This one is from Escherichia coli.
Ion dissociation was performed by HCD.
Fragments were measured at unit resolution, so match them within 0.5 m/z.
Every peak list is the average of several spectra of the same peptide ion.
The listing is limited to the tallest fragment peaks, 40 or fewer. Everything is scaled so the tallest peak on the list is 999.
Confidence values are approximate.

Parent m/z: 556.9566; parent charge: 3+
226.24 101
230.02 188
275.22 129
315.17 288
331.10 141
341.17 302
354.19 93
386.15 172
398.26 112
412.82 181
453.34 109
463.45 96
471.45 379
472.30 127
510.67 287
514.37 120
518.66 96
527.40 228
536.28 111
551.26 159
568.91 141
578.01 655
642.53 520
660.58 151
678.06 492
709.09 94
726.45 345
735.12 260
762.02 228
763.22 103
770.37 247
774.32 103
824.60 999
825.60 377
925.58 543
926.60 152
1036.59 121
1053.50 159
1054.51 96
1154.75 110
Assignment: [+42.0106]-SANAETQTPQQPVKK (0.99)
Chemical formula: C70H117N21O26 | Intensity explained: 75% | Bonds covered: 11 of 14 | Protein match: Multidrug export protein EmrA (emrA, P27303) | Residues: 2-16 | Protein's organism: Escherichia coli
Ion assignments: 275.22 = y2; 315.17 = b3; 386.15 = b4; 412.82 = y7++; 453.34 = y4-H2O; 463.45 = y8++; 471.45 = y4; 472.30 = y4 M+1; 514.37 = y14+++; 527.40 = y9++; 551.26 = prec-H2O+++; 568.91 = y10-H2O++; 578.01 = y10++; 642.53 = y11++; 678.06 = y12++; 735.12 = y13++; 762.02 = b14++; 770.37 = y14++; 824.60 = y7; 825.60 = y7 M+1; 925.58 = y8; 926.60 = y8 M+1; 1036.59 = y9-NH3; 1053.50 = y9 or b10-NH3; 1154.75 = y10